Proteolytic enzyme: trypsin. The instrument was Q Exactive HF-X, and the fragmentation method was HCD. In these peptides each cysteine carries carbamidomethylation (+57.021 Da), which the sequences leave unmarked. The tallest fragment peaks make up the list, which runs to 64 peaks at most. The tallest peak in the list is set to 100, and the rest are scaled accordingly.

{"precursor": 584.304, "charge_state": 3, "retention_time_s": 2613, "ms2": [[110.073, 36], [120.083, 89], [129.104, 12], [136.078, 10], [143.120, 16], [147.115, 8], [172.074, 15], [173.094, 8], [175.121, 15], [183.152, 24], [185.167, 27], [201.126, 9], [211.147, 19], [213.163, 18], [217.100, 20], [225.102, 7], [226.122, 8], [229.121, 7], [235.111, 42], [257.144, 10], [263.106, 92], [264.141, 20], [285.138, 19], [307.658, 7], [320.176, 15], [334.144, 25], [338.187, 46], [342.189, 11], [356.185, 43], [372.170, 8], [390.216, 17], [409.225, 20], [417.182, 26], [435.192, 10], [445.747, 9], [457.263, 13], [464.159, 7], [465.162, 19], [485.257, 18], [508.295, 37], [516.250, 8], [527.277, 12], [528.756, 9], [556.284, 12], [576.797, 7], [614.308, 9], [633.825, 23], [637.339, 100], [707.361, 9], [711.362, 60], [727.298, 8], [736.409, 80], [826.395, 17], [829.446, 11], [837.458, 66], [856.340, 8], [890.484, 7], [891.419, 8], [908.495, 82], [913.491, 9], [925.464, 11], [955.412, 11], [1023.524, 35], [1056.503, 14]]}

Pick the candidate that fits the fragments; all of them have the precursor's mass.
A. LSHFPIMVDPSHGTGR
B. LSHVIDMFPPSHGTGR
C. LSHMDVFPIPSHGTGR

Answer: A
b and y ions matched to peaks: 17 for A, 11 for B and 12 for C.

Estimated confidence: 0.99
Identified fragments:
  110.073 imm H
  120.083 imm F
  175.121 y1
  201.126 b2
  264.141 y5^2
  307.658 y6^2
  320.176 b3-H2O
  338.187 b3
  342.189 internal-PIM
  356.185 y7^2
  372.170 internal-SHF
  390.216 y4
  457.263 a4
  485.257 b4
  527.277 y5
  528.756 y10^2
  556.284 internal-PIMVD
  614.308 y6
  633.825 y12^2
  707.361 y13^2
  711.362 y7
  826.395 y8
  925.464 y9
  1056.503 y10